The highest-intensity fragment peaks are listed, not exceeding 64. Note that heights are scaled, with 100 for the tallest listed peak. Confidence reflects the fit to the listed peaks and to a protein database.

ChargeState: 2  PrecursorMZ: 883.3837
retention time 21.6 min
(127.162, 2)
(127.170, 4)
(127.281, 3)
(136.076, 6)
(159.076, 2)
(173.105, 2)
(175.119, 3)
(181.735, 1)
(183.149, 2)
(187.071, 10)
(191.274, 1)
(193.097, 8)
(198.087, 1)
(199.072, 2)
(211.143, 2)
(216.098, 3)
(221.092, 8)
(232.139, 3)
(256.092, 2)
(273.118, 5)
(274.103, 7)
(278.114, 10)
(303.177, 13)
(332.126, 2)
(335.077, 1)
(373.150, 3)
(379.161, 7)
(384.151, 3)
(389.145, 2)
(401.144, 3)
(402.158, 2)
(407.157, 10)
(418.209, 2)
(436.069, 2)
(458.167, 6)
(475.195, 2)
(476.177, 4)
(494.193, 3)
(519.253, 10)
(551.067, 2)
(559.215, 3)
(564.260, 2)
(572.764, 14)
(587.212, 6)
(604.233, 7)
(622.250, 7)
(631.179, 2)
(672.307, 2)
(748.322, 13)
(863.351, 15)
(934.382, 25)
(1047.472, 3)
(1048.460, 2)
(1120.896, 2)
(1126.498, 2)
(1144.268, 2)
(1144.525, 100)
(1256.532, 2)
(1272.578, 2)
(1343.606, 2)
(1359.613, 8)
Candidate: GYGESQPIADNDTDAGR (almost certain, 99%)
Calculated mass: 1764.7551 Da | Bond coverage: 14 of 16 | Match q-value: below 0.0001 | Measured neutral mass: 1764.753 Da | Residues whose order the peaks leave open: G1-Y2, N11-D12
Peaks accounted for: [(175.119, "y1 +R"), (232.139, "y2 +G"), (303.177, "y3 +A"), (418.209, "y4 +D"), (519.253, "y5 +T"), (748.322, "y7 +ND"), (863.351, "y8 +D"), (934.382, "y9 +A"), (1047.472, "y10 +I"), (1144.525, "y11 +P"), (572.764, "y11(2+)"), (1272.578, "y12 +Q"), (1359.613, "y13 +S"), (221.092, "b2 +GY"), (278.114, "b3 +G"), (407.157, "b4 +E"), (494.193, "b5 +S"), (622.250, "b6 +Q"), (389.145, "b4-H2O"), (476.177, "b5-H2O"), (604.233, "b6-H2O"), (193.097, "a2"), (379.161, "a4"), (159.076, "internal-GE-CO"), (183.149, "internal-PI-CO"), (187.071, "internal-GE"), (198.087, "internal-SQ-H2O"), (211.143, "internal-PI"), (216.098, "internal-SQ"), (256.092, "internal-GES-H2O"), (274.103, "internal-GES"), (136.076, "imm(Y)")]

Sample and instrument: The biological source of the sample is Paracoccus denitrificans SD1. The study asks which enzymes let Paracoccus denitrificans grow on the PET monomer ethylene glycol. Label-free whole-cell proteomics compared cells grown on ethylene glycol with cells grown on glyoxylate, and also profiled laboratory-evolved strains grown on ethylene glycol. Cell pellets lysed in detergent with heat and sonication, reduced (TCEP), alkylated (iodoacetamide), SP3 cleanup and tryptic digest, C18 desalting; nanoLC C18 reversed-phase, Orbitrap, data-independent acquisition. Digestion protease: trypsin. Data were collected with HCD fragmentation on Orbitrap Exploris 480.